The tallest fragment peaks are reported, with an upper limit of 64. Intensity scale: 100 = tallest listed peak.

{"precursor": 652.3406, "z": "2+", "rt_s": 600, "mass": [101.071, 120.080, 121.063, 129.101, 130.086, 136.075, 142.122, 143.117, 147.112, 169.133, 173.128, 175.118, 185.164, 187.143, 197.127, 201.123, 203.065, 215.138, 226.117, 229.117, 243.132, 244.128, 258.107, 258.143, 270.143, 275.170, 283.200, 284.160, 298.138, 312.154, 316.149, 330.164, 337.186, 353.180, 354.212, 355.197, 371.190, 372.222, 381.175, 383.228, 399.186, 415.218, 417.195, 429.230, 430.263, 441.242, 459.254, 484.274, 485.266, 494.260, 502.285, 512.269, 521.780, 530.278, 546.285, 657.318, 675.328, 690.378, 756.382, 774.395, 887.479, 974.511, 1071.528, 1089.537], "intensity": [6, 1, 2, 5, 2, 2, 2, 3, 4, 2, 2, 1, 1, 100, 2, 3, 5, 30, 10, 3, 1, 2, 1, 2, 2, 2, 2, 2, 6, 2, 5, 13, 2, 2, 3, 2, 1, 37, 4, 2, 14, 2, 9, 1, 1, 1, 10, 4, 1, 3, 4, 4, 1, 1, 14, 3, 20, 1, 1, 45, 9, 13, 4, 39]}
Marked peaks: immonium Q (101.071), y1-H2O+ (129.101), y1-NH3+ (130.086), y1+ (147.112), internal SI-CO (173.128), a2+ (187.143), b2-H2O+ (197.127), internal SI (201.123), internal DS (203.065), b2+ (215.138), internal PQ (226.117), internal LD (229.117), y2-NH3+ (258.143), y2+ (275.170), internal LDS-H2O (298.138), b3-H2O+ (312.154), internal LDS (316.149), b3+ (330.164), y3-H2O+ (354.212), y3-NH3+ (355.197), y3+ (372.222), b4-H2O+ (399.186), internal DSIV (415.218), b4+ (417.195), internal LDSI (429.230), y4-H2O+ (441.242), y4+ (459.254), a5+ (502.285), b5-H2O+ (512.269), b5+ (530.278), y5+ (546.285), y6-H2O+ (657.318), y6+ (675.328), y7-H2O+ (756.382), y7+ (774.395), y8+ (887.479), y9+ (974.511), y10-H2O+ (1071.528), y10+ (1089.537)
Proposed peptide: TLDSIVESSPQK
Estimated confidence: very high, 99%
Chemical formula: C55H94N14O22; Monoisotopic mass: 1302.6667 Da; Precursor mass error: -0.0 ppm; Matched intensity: 91%; Protein match: Pumilio RNA-binding region-containing protein (DDB_G0288551, Q54IS5); Location: 265-276; Protein's organism: Dictyostelium discoideum; Residues whose order the peaks leave open: T1-L2

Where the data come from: Species listed for the study: Dictyostelium discoideum and Salmonella enterica subsp. enterica serovar Typhimurium str. 14028S. Cleavage enzyme: trypsin. MS2 spectra: HCD, acquired on Q Exactive.